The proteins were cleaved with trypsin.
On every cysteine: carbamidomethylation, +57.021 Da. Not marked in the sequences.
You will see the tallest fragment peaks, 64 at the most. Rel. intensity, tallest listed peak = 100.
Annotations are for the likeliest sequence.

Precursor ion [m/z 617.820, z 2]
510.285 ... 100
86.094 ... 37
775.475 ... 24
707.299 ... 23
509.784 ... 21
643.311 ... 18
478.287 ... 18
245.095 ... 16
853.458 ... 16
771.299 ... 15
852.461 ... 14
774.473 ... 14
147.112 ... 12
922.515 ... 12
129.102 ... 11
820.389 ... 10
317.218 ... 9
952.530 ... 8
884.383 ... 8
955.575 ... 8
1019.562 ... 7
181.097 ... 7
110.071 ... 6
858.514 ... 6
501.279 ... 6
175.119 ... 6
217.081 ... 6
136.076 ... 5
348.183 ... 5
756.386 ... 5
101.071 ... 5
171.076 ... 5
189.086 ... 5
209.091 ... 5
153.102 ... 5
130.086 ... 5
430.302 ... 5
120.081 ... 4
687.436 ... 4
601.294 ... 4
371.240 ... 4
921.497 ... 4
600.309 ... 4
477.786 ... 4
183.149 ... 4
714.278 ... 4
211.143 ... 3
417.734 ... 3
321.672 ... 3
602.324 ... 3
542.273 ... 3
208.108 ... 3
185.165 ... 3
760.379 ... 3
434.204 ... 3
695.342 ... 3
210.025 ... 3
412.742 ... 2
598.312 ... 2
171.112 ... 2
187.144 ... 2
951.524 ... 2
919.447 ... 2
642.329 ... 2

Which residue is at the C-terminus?
K, lysine.

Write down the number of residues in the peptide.
A total of 12 residues.

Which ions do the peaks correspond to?
immonium L/I 86.094
y1-18 129.102
y1-17 130.086
y1 147.112
a2 189.086
b2 217.081
y3 317.218
y4 430.302
y10-64^2 477.786
y10^2 509.784
y7 687.436
y8 774.473
y9 921.497

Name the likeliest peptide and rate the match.
TDPM(+15.99)SASVIGIK
Certainty: 99%

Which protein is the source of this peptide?
ATP-dependent 6-phosphofructokinase (SMACR_01314, A0A8S8ZWE2), residues 765 to 776.